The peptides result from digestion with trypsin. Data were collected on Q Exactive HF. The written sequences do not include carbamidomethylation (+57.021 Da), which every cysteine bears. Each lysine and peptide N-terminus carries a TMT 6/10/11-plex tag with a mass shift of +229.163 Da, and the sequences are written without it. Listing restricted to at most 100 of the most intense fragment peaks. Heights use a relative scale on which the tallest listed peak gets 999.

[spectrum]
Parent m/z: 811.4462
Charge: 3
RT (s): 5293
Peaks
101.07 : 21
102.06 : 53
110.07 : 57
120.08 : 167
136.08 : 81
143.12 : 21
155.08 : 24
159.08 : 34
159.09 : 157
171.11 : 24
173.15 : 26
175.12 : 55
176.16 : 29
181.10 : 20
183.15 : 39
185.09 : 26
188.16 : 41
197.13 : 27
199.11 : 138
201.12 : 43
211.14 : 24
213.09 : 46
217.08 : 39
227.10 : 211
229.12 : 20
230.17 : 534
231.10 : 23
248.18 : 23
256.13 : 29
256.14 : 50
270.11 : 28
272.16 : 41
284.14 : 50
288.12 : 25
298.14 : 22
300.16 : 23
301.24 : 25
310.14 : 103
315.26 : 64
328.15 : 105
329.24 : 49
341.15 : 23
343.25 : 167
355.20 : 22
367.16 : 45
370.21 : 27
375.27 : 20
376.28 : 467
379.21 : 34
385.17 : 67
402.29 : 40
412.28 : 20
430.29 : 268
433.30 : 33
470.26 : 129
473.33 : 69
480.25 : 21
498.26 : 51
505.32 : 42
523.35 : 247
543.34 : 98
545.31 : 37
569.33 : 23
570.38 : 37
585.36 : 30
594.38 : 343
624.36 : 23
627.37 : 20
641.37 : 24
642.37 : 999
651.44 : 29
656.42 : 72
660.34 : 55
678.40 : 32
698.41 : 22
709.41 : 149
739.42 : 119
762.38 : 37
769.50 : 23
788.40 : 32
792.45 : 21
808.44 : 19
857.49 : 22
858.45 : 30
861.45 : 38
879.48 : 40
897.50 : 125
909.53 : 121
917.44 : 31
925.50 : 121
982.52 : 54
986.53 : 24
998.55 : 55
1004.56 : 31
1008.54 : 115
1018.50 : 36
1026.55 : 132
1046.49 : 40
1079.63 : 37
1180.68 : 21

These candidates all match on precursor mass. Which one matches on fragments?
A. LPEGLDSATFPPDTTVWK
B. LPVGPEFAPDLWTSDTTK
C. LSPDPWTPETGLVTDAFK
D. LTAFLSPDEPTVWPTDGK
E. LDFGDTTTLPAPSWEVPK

Choice C, LSPDPWTPETGLVTDAFK. Matched b and y fragment ions: 2 for A, 2 for B, 13 for C, 3 for D and 3 for E.

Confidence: very strong, 99%
What each peak is: y1 +K = 376.28, y2 +F = 523.35, y3 +A = 594.38, y4 +D = 709.41, y6 +VT = 909.53, y8 +GL = 1079.63, y9 +T = 1180.68, b1 +L = 343.25, b2 +S = 430.29, b4 +PD = 642.37, b5 +P = 739.42, b6 +W = 925.50, b7 +T = 1026.55, y5-H2O = 792.45, b2-H2O = 412.28, b4-H2O = 624.36, b7-H2O = 1008.54, a1 = 315.26, a2 = 402.29, a6 = 897.50, a7 = 998.55, internal-GL-CO = 143.12, internal-TG = 159.08, internal-GL = 171.11, internal-TP-H2O = 181.10, internal-SP = 185.09, internal-TP = 199.11, internal-VT = 201.12, internal-PD = 213.09, internal-TD = 217.08, internal-PE = 227.10, internal-ET = 231.10, internal-PW-CO = 256.14, internal-ETG-H2O = 270.11, internal-TGL = 272.16, internal-PW = 284.14, internal-ETG = 288.12, internal-PDP = 310.14, internal-TPE = 328.15, internal-PETGL = 498.26, Imm-E = 102.06, Imm-F = 120.08, Imm-W = 159.09, tag ion = 230.17